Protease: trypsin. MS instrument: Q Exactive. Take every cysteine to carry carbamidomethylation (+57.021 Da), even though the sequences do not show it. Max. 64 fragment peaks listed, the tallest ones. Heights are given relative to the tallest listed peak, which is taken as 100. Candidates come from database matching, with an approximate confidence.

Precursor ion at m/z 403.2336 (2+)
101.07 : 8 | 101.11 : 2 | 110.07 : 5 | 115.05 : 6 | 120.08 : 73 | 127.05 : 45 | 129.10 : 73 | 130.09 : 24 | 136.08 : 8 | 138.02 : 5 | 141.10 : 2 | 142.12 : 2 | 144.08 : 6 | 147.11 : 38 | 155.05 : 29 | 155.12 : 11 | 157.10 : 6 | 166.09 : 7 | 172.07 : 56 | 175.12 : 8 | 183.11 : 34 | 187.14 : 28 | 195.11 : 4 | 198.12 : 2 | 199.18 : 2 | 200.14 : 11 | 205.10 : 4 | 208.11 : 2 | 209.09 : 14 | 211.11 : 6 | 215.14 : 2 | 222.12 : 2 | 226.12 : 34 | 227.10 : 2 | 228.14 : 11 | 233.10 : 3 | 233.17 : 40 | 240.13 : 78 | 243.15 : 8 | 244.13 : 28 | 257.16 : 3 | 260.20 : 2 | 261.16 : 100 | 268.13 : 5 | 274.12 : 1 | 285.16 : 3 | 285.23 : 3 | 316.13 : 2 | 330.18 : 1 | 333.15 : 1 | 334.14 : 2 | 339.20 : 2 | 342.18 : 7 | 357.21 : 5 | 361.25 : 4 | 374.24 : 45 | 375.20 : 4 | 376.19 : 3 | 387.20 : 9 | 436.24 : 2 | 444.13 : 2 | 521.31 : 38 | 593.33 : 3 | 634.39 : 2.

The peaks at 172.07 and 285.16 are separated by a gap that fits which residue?
It works out to 113.09, which fits leucine or isoleucine (L/I) (residue mass 113.08).

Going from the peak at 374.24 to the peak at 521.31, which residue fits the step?
Gap of 147.07 observed, consistent with residue mass 147.07 for phenylalanine (F).

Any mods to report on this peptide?
None.

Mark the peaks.
147.11 y1 +K | 261.16 y2 +N | 374.24 y3 +L | 521.31 y4 +F | 634.39 y5 +I | 172.07 b2 +GN | 285.16 b3 +I | 129.10 y1-H2O | 130.09 y1-NH3 | 243.15 y2-H2O | 244.13 y2-NH3 | 357.21 y3-NH3 | 155.05 b2-NH3 | 268.13 b3-NH3 | 144.08 a2 | 257.16 a3 | 200.14 internal NI-CO | 228.14 internal NI | 375.20 internal NIF | 101.11 imm K | 120.08 imm F

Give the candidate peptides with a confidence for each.
GNIFLNK (99%)

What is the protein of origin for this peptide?
SufB/sufD domain protein (TPHV1_210043, A0A0B7GXW3, Treponema phagedenis), residues 256 to 262; it is shared, with other genes numbering 3.

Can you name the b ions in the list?
b2 and b3.

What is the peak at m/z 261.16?
The peak at m/z 261.16 is the ion y2, which here means the last 2 residues (NK), charge 1+.